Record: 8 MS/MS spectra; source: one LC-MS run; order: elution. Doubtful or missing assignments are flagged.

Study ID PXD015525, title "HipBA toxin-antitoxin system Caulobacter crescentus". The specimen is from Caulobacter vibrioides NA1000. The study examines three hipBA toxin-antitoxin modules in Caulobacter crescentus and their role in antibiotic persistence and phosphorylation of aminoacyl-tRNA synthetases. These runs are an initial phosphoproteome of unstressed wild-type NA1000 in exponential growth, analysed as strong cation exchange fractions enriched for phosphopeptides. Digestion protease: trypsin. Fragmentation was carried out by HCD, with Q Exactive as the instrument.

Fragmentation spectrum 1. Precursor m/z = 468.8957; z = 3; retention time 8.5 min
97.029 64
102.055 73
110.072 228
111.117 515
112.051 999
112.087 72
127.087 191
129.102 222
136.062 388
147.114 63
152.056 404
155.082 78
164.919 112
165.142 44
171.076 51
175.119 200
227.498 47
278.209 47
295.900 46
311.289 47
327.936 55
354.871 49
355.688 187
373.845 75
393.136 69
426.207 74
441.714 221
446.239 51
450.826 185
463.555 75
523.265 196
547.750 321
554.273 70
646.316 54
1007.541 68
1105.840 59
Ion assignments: no assignments
Candidates, best first: no peptide assigned

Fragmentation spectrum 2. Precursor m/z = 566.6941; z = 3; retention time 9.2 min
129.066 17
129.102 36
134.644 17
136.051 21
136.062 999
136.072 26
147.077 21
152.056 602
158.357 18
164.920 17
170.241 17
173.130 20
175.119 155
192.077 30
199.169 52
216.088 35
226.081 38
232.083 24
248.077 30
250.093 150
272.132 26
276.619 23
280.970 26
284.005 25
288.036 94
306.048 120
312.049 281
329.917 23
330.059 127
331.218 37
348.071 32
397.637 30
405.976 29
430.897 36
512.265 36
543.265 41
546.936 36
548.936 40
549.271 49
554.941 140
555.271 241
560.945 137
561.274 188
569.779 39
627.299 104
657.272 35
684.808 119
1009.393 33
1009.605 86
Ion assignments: no assignments
Candidates, best first: unassigned

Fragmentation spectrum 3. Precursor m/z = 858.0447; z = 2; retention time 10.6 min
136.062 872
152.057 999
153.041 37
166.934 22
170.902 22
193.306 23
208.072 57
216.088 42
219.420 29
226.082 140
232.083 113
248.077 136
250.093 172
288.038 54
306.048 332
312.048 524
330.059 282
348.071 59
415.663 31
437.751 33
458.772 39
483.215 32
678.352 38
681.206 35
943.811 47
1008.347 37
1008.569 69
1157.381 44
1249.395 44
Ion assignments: no assignments
Candidates, best first: no peptide assigned

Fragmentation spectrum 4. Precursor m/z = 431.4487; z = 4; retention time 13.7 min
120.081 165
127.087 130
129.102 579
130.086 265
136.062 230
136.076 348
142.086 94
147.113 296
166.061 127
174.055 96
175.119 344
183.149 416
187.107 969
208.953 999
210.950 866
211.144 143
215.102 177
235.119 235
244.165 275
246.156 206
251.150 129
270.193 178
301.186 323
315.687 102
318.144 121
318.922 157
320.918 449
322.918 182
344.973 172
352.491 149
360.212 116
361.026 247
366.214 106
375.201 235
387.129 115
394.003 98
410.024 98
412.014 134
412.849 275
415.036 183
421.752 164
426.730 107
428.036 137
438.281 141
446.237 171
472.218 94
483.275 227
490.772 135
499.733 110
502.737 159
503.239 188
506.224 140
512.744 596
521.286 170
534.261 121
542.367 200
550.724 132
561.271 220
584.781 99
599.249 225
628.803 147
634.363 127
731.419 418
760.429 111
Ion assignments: no assignments
Candidates, best first: unknown

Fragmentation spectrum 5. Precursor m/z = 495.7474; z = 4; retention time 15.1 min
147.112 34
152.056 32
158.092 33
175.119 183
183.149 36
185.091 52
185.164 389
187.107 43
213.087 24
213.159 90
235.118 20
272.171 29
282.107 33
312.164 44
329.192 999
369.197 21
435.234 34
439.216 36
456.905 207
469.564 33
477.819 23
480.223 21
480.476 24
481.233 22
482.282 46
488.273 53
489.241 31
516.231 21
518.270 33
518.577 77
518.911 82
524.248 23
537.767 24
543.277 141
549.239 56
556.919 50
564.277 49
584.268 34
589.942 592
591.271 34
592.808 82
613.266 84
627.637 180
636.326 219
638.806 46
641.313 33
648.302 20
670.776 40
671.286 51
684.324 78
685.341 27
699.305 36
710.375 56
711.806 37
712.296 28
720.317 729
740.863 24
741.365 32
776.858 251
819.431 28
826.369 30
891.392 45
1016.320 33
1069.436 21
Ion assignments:
y1 +R	175.119
y3 +PG	329.192
y7^2+	439.216
y11^2+	699.305
y12^3+ +R	518.577
y13^3+ +D	556.919
y14^3+ +V	589.942
y15^3+ +I	627.637
b2 +VI	213.159
y1-17	158.092
y3-17	312.164
y13-17^2+	826.369
a2	185.164
internal-DP-28	185.091
internal-DP	213.087
internal-DRNY	549.239
y12^3+ M+1	518.911
Candidates, best first:
1. VIVDRNYQDRYNDPGR | high, 90%
PTMs: none; Share of listed intensity explained: 49%

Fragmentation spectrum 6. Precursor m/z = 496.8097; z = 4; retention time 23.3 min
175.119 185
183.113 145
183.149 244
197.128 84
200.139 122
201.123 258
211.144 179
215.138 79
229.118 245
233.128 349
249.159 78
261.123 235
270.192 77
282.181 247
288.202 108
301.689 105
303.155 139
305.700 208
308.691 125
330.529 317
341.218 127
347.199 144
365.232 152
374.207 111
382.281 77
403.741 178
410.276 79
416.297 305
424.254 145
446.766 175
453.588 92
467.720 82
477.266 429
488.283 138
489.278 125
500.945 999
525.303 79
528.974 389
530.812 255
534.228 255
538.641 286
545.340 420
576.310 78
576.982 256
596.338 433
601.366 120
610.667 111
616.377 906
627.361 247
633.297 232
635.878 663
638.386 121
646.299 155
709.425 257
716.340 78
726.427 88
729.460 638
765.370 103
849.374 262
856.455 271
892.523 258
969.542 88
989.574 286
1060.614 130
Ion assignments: no assignments
Candidates, best first: unassigned

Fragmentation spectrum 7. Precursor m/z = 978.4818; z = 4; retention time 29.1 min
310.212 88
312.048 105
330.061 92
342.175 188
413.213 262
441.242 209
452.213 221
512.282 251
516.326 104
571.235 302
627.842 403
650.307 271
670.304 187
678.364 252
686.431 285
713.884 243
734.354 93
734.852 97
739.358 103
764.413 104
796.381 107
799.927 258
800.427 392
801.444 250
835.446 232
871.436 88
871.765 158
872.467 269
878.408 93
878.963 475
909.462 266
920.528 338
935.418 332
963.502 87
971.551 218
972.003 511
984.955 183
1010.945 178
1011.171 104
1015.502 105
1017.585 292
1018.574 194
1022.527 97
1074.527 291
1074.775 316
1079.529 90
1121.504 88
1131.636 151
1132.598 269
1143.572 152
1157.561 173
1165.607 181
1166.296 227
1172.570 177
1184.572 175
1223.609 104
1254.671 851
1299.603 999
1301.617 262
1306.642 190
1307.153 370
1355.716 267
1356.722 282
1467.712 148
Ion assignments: no assignments
Candidates, best first: none found

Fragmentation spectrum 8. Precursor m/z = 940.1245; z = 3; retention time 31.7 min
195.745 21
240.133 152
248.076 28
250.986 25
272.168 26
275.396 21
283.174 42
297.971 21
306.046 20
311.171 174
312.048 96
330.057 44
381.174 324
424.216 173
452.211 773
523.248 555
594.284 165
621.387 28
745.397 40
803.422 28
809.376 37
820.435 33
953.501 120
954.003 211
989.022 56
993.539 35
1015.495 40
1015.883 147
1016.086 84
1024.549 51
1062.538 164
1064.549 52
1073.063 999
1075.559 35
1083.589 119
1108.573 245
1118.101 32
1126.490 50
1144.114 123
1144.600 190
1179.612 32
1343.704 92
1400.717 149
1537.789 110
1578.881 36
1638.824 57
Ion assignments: no assignments
Candidates, best first: unknown